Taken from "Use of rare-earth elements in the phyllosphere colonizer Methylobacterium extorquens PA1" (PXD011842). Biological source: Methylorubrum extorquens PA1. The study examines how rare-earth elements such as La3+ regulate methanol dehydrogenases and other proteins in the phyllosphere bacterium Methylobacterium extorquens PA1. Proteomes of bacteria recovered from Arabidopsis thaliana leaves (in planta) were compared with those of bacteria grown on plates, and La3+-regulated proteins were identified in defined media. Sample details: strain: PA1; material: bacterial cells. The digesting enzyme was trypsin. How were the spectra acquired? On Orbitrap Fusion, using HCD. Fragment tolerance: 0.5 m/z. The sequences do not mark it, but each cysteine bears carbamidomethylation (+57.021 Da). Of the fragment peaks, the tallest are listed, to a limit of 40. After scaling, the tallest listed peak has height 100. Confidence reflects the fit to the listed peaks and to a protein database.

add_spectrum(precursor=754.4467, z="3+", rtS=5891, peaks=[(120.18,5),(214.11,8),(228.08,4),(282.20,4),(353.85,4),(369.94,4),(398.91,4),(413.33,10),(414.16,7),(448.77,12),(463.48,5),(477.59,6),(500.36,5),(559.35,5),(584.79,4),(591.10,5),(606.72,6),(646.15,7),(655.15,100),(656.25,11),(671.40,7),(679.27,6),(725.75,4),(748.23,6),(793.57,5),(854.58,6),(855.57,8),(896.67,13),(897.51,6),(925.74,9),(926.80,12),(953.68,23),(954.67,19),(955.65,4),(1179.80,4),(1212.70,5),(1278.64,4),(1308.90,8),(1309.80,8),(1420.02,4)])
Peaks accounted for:
- F immonium, 120.18
- a2, 214.11
- y8 2+, 448.77
- y4, 500.36
- y11 2+, 606.72
- y12-H2O 2+, 646.15
- y12 2+, 655.15
- b7, 854.58
- y8, 896.67
- y8 isotope, 897.51
- a8, 925.74
- b8, 953.68
- y12, 1308.90
Sequence: IQRPVLFVPPSMPAIDLLVR (0.90)
PTMs: none
Backbone bonds with an ion: 5 of 19
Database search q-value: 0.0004
Neutral mass: 2260.318 Da
Stretches of unproven order: I1-F7, P10-M12, P13-D16, L17-R20